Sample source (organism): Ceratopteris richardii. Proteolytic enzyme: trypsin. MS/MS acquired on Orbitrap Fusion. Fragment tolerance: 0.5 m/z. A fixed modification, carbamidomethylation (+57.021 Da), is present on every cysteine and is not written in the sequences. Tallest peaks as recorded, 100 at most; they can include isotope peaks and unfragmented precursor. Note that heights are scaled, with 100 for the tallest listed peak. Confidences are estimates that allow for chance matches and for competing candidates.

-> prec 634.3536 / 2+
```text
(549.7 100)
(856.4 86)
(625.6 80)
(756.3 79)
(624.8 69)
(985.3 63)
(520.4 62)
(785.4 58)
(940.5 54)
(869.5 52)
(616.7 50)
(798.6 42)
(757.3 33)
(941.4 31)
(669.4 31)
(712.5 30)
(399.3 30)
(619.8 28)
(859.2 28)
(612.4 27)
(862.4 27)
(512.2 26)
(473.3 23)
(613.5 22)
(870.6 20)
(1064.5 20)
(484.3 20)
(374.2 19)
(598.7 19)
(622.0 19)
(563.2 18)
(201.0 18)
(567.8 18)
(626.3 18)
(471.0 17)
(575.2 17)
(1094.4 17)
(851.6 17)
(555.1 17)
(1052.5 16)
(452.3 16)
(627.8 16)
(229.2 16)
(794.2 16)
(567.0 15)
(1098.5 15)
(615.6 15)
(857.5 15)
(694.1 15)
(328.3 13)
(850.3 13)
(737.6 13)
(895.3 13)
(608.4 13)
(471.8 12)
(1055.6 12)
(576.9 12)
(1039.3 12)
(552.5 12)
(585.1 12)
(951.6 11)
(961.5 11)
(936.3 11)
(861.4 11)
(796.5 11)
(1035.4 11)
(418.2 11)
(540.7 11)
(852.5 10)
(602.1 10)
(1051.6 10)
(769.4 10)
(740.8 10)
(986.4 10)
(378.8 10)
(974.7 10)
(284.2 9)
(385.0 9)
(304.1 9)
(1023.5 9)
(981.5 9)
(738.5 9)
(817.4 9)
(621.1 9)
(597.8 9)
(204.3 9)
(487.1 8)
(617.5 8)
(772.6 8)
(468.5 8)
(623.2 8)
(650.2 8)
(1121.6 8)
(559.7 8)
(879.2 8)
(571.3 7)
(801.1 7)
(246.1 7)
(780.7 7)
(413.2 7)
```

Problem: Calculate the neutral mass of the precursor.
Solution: 1266.693 Da = 2 × (m/z − 1.00728).

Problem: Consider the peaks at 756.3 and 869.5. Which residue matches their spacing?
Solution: The gap is 113.2, which matches leucine or isoleucine (L/I), residue mass 113.1.

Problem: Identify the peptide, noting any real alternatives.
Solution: DIVALSGGHTLGK - 0.99

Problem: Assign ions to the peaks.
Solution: 625.6 -> parent-H2O++, 756.3 -> y8, 520.4 -> y11++, 940.5 -> y10, 869.5 -> y9, 757.3 -> y8 iso1, 941.4 -> y10 iso1, 669.4 -> y7, 399.3 -> b4, 612.4 -> y6, 512.2 -> b5, 870.6 -> y9 iso1, 1064.5 -> b11, 484.3 -> a5, 201.0 -> a2, 471.0 -> y10++, 229.2 -> b2, 328.3 -> b3, 576.9 -> y12++, 418.2 -> y4, 378.8 -> y8++, 1121.6 -> b12, 571.3 -> a6